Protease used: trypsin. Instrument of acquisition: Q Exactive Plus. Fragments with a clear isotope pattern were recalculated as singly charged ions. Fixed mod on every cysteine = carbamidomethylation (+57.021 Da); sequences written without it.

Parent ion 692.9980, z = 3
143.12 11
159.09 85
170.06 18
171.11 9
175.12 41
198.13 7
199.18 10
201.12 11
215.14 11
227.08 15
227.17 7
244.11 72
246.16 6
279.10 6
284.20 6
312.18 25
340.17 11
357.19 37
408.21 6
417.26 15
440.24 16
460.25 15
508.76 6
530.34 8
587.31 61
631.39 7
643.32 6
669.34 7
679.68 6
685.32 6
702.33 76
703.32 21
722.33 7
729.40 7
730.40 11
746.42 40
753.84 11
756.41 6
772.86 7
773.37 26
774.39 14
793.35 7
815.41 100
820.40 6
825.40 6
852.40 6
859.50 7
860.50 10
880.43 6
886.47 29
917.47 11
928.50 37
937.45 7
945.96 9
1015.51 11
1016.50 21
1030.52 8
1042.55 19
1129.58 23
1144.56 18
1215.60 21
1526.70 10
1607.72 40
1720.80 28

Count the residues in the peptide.
17 amino acid residues.

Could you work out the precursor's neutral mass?
Taking the proton mass 1.00728 off the m/z and then multiplying by 3 gives 2075.972 Da.

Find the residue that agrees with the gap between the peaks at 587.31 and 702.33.
gap=115.02; residue=aspartate (D); residue mass=115.03

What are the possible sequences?
1. WGLLTDDM(+15.99)SNLLDFQHR - almost certain, 99%

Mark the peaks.
mz,ion
143.12,internal GL-CO
159.09,immonium W
171.11,internal GL
175.12,y1+
199.18,internal LL-CO
215.14,internal LT
227.17,internal LL
244.11,b2+
284.20,internal GLL
312.18,y2+
357.19,b3+
408.21,y6++
440.24,y3+
587.31,y4+
702.33,y5+
753.84,y12++
815.41,y6+
928.50,y7+
937.45,y16-NH3++
945.96,y16++
1042.55,y8+
1129.58,y9+
1607.72,y13+
1720.80,y14+